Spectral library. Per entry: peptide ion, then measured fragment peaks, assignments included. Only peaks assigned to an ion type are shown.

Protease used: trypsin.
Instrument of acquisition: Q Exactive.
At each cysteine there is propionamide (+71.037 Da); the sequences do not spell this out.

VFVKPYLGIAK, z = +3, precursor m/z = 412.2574
120.081 100 F immonium
129.103 48 y1-H2O
130.087 5 y1-NH3
136.076 54 Y immonium
147.113 8 y1
218.151 6 y2
219.150 16 a2
247.144 4 b2
388.255 5 y4
431.231 5 int. PYLG
501.343 4 y5
544.315 3 int. PYLGI
761.458 17 y7
Confidence: 99%

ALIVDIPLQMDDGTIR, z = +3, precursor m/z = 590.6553
101.071 21 Q immonium
104.053 18 M immonium
157.134 100 a2
158.092 4 y1-NH3
175.119 38 y1
183.149 45 int. IP-CO
185.129 73 b2
185.165 20 int. IV-CO
201.123 15 int. DI-CO
211.145 27 int. IP
213.159 14 int. IV
215.104 7 int. VD
229.118 4 int. DI
242.149 7 int. LQ
271.177 7 y2-NH3
288.203 7 y2
298.213 30 b3
328.187 60 int. IVD
339.203 37 int. PLQ
397.279 4 b4
425.239 9 int. VDIP
441.272 12 int. LIVD
446.273 76 y4
459.210 17 y8-H2O 2+
494.300 3 b5-H2O
512.309 39 b5
561.300 57 y5
564.777 9 y10-NH3 2+
573.284 21 y10 2+
597.398 4 a6
625.391 22 b6
659.299 4 y6-NH3
676.326 68 y6
807.366 90 y7
917.408 5 y8-H2O
918.399 37 y8-NH3
935.423 56 y8
1048.509 22 y9
1128.529 4 y10-NH3
1145.564 54 y10
Confidence: 99%